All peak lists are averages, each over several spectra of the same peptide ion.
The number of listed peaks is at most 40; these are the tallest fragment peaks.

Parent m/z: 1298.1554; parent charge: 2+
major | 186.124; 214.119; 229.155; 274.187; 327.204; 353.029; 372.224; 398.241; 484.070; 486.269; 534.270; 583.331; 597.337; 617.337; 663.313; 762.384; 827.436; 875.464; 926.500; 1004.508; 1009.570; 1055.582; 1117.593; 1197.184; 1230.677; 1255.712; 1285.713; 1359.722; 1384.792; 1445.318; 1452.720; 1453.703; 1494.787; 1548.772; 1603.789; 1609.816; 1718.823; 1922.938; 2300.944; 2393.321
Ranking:
  TLLAEDETLDENELGEILHAIEK - low, 60%
Fragment assignments: 372.224 is y3-NH3; 597.337 is y5; 617.337 is y11-H2O(2+); 1009.570 is y9; 1494.787 is y13; 1609.816 is y14

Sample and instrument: Origin (species): Escherichia coli. Fragmentation mode: HCD.